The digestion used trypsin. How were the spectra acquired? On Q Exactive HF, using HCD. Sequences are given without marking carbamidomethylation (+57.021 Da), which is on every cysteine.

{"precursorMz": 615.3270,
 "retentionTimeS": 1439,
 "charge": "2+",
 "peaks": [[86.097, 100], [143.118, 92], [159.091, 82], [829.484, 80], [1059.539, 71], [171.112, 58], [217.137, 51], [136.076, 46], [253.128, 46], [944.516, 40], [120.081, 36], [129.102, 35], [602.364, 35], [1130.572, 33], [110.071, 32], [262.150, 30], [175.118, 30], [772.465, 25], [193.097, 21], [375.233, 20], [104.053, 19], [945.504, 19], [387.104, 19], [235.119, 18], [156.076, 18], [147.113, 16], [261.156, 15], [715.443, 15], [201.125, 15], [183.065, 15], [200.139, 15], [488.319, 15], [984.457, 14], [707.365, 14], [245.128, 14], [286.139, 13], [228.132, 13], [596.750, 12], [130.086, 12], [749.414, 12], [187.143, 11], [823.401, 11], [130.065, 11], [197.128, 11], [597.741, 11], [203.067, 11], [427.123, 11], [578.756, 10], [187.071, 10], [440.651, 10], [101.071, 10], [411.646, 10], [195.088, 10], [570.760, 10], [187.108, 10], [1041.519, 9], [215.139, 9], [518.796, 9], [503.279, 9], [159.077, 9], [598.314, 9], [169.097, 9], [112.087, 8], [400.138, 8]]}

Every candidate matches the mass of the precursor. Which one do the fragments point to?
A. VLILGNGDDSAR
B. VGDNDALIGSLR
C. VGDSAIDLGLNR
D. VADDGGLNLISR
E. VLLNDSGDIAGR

Candidate D. Totals of matched b and y ions: 2 for A, 3 for B, 2 for C, 13 for D and 2 for E.

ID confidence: confident
Explained peaks: L/I immonium (86.10); a2 (143.12); y8 (829.48); y10 (1059.54); b2 (171.11); y9 (944.52); y5 (602.36); y11 (1130.57); y2 (262.15); y1 (175.12); y7 (772.47); y3 (375.23); y6 (715.44); IS internal (201.13); LN-CO internal (200.14); y4 (488.32); b3 (286.14); LN internal (228.13); AD internal (187.07); y10-H2O (1041.52); AD-CO internal (159.08); R-NH3 immonium (112.09)